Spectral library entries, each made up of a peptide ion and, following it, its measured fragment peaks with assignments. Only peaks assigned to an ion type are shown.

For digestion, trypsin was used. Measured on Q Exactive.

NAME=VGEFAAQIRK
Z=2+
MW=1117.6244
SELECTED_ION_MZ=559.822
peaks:
101.07/14.0 = Imm-Q
102.06/45.9 = Imm-E
120.08/65.8 = Imm-F
129.10/41.5 = a2
130.09/8.4 = y1-NH3
147.11/6.0 = y1
157.10/64.5 = b2
159.08/10.6 = internal GE-CO
187.07/27.1 = internal GE
191.12/11.8 = internal FA-CO
200.10/6.4 = internal AQ
219.11/7.4 = internal FA
249.12/13.6 = internal EF-CO
258.15/5.3 = a3
271.14/4.8 = internal AAQ
277.12/6.4 = internal EF
286.14/32.9 = b3
286.19/6.6 = y2-NH3
303.21/16.3 = y2
334.14/17.5 = internal GEF
343.72/6.0 = y6++
405.18/5.2 = internal GEFA
416.30/6.8 = y3
510.29/4.1 = y9++
544.36/23.3 = y4
598.37/5.3 = y5-NH3
615.39/72.7 = y5
669.41/7.7 = y6-NH3
686.43/99.4 = y6
833.50/100.0 = y7
944.52/8.9 = y8-H2O
962.53/7.3 = y8
1019.57/71.3 = y9
$$$$
Certainty: high, 99%

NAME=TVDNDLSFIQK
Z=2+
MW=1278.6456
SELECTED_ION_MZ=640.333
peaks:
120.08/10.4 = Imm-F
130.09/6.6 = y1-NH3
147.11/9.1 = y1
173.13/100.0 = a2
183.11/1.8 = b2-H2O
201.12/14.5 = b2
202.08/1.1 = internal DN-CO
207.11/2.5 = internal SF-CO
229.12/1.8 = internal DL
230.08/8.8 = internal DN
233.17/1.8 = internal FI-CO
235.11/3.0 = internal SF
242.15/4.3 = internal IQ
257.16/7.5 = y2-H2O
258.15/14.7 = y2-NH3
261.16/1.2 = internal FI
275.17/7.8 = y2
298.14/1.9 = b3-H2O
316.15/3.7 = b3
330.18/1.8 = internal LSF-H2O
345.10/11.9 = internal DND
348.19/3.1 = internal LSF
388.26/6.4 = y3
412.19/1.1 = b4-H2O
413.17/3.0 = b4-NH3
458.19/1.8 = internal DNDL
527.21/1.7 = b5-H2O
528.19/1.6 = b5-NH3
535.33/4.1 = y4
545.22/3.0 = b5
622.36/5.8 = y5
735.44/2.1 = y6
1079.54/7.3 = y9
$$$$
Certainty: high, 99%

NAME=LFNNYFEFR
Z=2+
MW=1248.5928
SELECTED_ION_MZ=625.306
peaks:
112.09/1.5 = Imm-R-NH3
120.08/100.0 = Imm-F
136.08/28.0 = Imm-Y
175.12/15.6 = y1
229.09/8.5 = internal NN
233.17/34.1 = a2
249.13/1.5 = internal FE-CO
261.16/5.8 = b2
262.12/5.6 = internal FN
277.12/4.4 = internal FE
283.14/2.4 = internal YF-CO
305.16/8.4 = y2-NH3
311.14/2.0 = internal YF
322.19/25.7 = y2
392.16/5.7 = internal NNY
425.18/1.5 = internal NYF
451.23/8.2 = y3
581.27/2.0 = y4-NH3
598.30/25.4 = y4
761.36/11.1 = y5
875.40/20.3 = y6
972.41/12.4 = y7-NH3
989.45/22.8 = y7
1136.51/8.1 = y8
$$$$
Certainty: high, 99%

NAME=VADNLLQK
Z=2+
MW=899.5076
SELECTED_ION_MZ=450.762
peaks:
129.10/100.0 = y1-H2O
130.09/44.4 = y1-NH3
143.12/63.6 = a2
147.11/32.3 = y1
171.11/26.0 = b2
257.16/22.4 = y2-H2O
258.14/39.9 = a3
275.17/20.9 = y2
301.11/27.1 = internal ADN
343.16/37.3 = internal DNL
388.26/9.0 = y3
414.20/11.7 = internal ADNL
456.24/8.1 = internal DNLL
501.34/5.6 = y4
615.39/8.1 = y5
730.41/12.6 = y6
801.45/11.0 = y7
$$$$
Certainty: high, 99%